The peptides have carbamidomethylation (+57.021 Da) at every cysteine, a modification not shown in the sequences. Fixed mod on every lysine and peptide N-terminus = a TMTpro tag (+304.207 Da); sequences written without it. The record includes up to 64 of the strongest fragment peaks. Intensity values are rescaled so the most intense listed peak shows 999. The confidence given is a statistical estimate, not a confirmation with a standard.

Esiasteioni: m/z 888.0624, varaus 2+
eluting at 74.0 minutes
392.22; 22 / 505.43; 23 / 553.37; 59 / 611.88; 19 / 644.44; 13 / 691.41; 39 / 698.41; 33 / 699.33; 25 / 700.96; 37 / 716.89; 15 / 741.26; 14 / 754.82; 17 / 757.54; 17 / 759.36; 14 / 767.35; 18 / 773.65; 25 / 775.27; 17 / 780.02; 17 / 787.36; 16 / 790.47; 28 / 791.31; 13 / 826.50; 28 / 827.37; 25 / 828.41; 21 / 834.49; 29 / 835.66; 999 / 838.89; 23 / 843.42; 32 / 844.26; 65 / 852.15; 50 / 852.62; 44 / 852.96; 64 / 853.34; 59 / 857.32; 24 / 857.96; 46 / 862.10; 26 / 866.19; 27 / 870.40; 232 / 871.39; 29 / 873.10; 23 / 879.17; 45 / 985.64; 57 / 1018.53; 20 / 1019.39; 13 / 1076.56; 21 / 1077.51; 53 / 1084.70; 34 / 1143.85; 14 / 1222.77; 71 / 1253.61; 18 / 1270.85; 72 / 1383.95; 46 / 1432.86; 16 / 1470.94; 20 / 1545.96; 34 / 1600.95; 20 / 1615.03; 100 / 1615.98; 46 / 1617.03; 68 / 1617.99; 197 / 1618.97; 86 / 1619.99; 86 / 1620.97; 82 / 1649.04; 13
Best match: SIWVKPLPAR
P(correct): 90%
PTMs: only the fixed ones
Formula: C72[13C]14H141N17[15N]4O18
Theoretical neutral mass: 1774.1115 Da
Mass error: -0.7 ppm
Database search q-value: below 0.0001
Organism: Streptomyces formicae
Precursor neutral mass: 1774.110 Da
Residues whose order the peaks leave open: P6-L7, P8-A9
Peak labels:
392.22; 22 <b1> / 505.43; 23 <b2> / 553.37; 59 <y5> / 611.88; 19 <none> / 644.44; 13 <none> / 691.41; 39 <b3> / 698.41; 33 <none> / 699.33; 25 <none> / 700.96; 37 <none> / 716.89; 15 <none> / 741.26; 14 <none> / 754.82; 17 <none> / 757.54; 17 <none> / 759.36; 14 <none> / 767.35; 18 <none> / 773.65; 25 <none> / 775.27; 17 <none> / 780.02; 17 <none> / 787.36; 16 <none> / 790.47; 28 <b4> / 791.31; 13 <b4 13C> / 826.50; 28 <none> / 827.37; 25 <none> / 828.41; 21 <none> / 834.49; 29 <none> / 835.66; 999 <none> / 838.89; 23 <none> / 843.42; 32 <none> / 844.26; 65 <none> / 852.15; 50 <none> / 852.62; 44 <none> / 852.96; 64 <none> / 853.34; 59 <none> / 857.32; 24 <none> / 857.96; 46 <none> / 862.10; 26 <none> / 866.19; 27 <none> / 870.40; 232 <none> / 871.39; 29 <none> / 873.10; 23 <none> / 879.17; 45 <precursor-H2O++> / 985.64; 57 <y6> / 1018.53; 20 <none> / 1019.39; 13 <none> / 1076.56; 21 <none> / 1077.51; 53 <none> / 1084.70; 34 <y7> / 1143.85; 14 <none> / 1222.77; 71 <b5> / 1253.61; 18 <none> / 1270.85; 72 <y8> / 1383.95; 46 <y9> / 1432.86; 16 <b7> / 1470.94; 20 <none> / 1545.96; 34 <none> / 1600.95; 20 <b9> / 1615.03; 100 <none> / 1615.98; 46 <none> / 1617.03; 68 <none> / 1617.99; 197 <none> / 1618.97; 86 <none> / 1619.99; 86 <none> / 1620.97; 82 <none> / 1649.04; 13 <none>

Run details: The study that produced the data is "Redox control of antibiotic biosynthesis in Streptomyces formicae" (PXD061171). Organism of origin: Streptomyces formicae. Sample conditions: material: whole-cell biomass; medium: SFM agar; time: 5 days growth. The proteins were cleaved with trypsin. Acquisition: CID on Orbitrap Eclipse. Fragment m/z values are accurate only to about 0.5.